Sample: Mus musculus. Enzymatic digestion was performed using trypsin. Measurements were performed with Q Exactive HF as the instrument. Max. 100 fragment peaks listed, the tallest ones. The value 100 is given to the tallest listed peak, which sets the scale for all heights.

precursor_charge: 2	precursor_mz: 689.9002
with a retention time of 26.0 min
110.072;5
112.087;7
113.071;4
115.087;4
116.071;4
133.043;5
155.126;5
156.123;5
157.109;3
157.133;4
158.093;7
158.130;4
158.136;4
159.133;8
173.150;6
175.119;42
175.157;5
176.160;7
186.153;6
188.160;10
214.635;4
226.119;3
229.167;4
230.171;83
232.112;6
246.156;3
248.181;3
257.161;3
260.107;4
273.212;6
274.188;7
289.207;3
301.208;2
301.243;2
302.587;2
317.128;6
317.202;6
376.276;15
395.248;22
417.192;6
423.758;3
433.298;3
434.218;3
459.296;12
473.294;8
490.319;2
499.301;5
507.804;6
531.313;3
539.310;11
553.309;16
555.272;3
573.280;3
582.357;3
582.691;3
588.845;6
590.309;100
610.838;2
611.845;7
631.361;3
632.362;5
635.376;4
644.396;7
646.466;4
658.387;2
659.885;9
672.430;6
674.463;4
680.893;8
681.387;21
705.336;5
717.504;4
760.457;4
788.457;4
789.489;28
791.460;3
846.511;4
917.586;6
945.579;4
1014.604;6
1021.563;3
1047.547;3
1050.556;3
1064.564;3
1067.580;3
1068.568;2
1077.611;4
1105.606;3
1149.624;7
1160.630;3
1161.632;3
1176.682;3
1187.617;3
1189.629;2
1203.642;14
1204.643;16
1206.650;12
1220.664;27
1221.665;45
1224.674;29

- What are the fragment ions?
  590.309 is y5+; 230.171 is whole tag; 175.119 is y1+; 789.489 is b3+; 681.387 is precursor-NH3++; 553.309 is b6++; 473.294 is b5++; 680.893 is precursor-H2O++; 274.188 is y2+; 158.093 is y1-NH3+; 112.087 is imm(R-NH3); 917.586 is a5+; 317.202 is b1+; 417.192 is y3-NH3+; 317.128 is int GVC(+57.02); 705.336 is y6+; 133.043 is imm(C(cam)); 1077.611 is a6+; 945.579 is b5+; 846.511 is b4+; 674.463 is b2+; 646.466 is a2+; 289.207 is a1+; 423.758 is b4++; 434.218 is y3+; 1105.606 is b6+; 257.161 is y2-NH3+; 157.109 is y1-H2O+; 573.280 is y5-NH3+

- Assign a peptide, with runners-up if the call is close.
  (+229.16)-SK(+229.16)DGVC(+57.02)VR
P(correct): 0.99

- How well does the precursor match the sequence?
  theoretical_mz=689.8975; error=+3.9 ppm.

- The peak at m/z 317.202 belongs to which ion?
  Assignment for m/z 317.202: b1+, i.e. the first residue (S), charge 1+.